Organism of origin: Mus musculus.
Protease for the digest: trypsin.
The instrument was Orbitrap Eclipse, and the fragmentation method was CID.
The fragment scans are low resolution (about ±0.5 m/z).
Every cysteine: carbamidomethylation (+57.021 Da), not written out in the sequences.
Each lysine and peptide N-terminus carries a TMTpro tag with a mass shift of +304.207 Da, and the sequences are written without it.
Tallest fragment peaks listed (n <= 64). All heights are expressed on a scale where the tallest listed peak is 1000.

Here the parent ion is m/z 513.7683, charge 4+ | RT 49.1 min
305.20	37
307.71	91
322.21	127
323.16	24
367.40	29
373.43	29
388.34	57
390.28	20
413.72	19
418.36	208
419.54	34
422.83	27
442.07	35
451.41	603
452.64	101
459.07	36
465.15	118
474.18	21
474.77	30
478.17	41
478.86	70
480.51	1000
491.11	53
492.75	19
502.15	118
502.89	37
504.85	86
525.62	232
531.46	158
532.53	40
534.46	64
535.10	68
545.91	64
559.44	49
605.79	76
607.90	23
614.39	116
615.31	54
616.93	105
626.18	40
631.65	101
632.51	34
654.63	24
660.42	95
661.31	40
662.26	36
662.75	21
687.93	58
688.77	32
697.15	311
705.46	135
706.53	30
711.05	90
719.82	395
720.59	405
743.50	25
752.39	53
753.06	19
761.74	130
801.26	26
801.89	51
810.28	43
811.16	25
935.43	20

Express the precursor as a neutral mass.
Applying (m/z − 1.00728) × 4 yields 2051.044 Da.

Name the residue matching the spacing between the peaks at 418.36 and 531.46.
Between the peaks lies a gap of 113.10, matching leucine or isoleucine (L/I), for which the residue mass is 113.08.

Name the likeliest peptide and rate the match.
ILECDHHGGDYK
Confidence in the match: firm, 99%

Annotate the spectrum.
| m/z | ion |
|---|---|
| 451.41 | y1+ |
| 614.39 | y2+ |
| 307.71 | y2++ |
| 559.44 | y7++ |
| 616.93 | y8++ |
| 697.15 | y9++ |
| 465.15 | y9+++ |
| 761.74 | y10++ |
| 418.36 | b1+ |
| 531.46 | b2+ |
| 660.42 | b3+ |
| 935.43 | b5+ |
| 719.82 | b10++ |
| 480.51 | b10+++ |
| 711.05 | b10-H2O++ |
| 419.54 | b1+ M+1 |
| 532.53 | b2+ M+1 |
| 615.31 | y2+ M+1 |
| 661.31 | b3+ M+1 |

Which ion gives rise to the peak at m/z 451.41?
m/z 451.41 = y1+; the last residue (K), charge 1+.

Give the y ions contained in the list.
y1, y2, y7, y8, y9 and y10.